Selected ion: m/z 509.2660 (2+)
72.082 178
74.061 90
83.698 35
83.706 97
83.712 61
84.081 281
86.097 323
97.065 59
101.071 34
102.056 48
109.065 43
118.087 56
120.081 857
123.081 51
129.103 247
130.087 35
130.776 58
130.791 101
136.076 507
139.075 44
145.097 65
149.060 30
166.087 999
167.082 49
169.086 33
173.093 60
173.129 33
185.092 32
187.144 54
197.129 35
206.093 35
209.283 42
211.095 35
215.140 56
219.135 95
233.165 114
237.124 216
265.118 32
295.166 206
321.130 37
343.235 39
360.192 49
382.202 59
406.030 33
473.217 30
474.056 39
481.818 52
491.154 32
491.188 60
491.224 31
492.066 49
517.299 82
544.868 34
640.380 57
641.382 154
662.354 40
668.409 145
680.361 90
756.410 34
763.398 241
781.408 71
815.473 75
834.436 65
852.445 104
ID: KTISSYTAF - confident, 99%
Monoisotopic mass: 1016.5179 Da | Precursor mass error: -0.4 ppm | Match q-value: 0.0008 | From protein: Pre-mRNA-processing-splicing factor 8 (PRPF8, Q6P2Q9) | Organism: Homo sapiens | Order not fixed by the main ion series: K1-I3
Assigned peaks:
166.087: y_1
237.124: y_2
343.235: b_3
517.299: b_5
680.361: b_6
781.408: b_7
852.445: b_8
662.354: b_6-H2O
763.398: b_7-H2O
382.202: b_7-H2O++
834.436: b_8-H2O
145.097: int(TA-CO)
173.093: int(TA)
187.144: int(TI-CO)
197.129: int(TI-H2O)
215.140: int(TI)
265.118: int(YT)
74.061: immonium T
84.081: immonium K-NH3
86.097: immonium L/I
120.081: immonium F
136.076: immonium Y

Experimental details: Derived from Homo sapiens. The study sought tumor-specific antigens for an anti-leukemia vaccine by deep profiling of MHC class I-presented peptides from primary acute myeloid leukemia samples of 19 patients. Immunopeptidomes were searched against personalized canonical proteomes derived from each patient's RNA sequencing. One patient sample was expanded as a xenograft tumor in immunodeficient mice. About 98 million thawed leukemic blasts were snap-frozen. MHC class I peptides were immunopurified and analysed by label-free LC-MS/MS on a Q Exactive HF, mostly in two technical replicates per sample. Recorded for this sample: material: leukemic blasts; clinical group: acute myeloid leukemia; extract: MHC class I peptides. Was there a digestion step? No, the peptides were measured without protease treatment. Tandem mass spectra were obtained on Q Exactive HF.